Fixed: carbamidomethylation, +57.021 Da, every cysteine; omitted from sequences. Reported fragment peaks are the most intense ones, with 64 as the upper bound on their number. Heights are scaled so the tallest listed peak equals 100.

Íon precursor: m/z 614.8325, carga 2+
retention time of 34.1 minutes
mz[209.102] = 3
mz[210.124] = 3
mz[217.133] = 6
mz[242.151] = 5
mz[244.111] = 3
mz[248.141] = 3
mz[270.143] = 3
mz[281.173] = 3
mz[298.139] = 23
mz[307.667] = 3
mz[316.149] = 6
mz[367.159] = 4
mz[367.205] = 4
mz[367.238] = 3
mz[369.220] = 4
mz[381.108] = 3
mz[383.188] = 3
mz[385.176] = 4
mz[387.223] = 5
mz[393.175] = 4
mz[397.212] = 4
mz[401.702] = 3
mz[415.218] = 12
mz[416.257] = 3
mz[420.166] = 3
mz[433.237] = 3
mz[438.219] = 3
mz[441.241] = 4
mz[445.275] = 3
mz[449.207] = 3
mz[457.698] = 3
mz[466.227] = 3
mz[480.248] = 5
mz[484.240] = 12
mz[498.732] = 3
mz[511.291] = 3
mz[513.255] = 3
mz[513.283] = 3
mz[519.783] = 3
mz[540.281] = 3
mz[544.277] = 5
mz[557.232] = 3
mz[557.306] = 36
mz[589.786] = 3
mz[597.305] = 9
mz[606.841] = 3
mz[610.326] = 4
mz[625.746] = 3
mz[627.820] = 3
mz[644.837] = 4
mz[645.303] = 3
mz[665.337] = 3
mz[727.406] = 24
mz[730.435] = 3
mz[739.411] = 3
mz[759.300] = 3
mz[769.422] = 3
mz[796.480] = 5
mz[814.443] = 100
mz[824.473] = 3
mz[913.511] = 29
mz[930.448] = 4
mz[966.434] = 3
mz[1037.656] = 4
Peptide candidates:
1) DSLVSIGPGVER	0.99
Mass error: +3.7 ppm; Intensity explained: 61%; Bond coverage: 6 of 11; Protein's organism: Caulobacter vibrioides
Fragment ions:
ion	m/z
y8	814.443
y5	557.306
y9	913.511
y7	727.406
b3-H2O	298.139
b5-H2O	484.240
b4	415.218
y6-NH3	597.305
b3	316.149
a4	387.223
b4-H2O	397.212
b8	769.422
y6^2	307.667
y5-NH3	540.281

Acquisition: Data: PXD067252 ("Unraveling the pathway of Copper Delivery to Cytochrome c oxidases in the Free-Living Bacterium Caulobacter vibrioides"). Sample origin: Caulobacter vibrioides NA1000. Sample conditions: strain: NA1000; material: whole cells. Proteolysis was carried out with trypsin. The mass spectrometer used for acquisition was timsTOF Pro.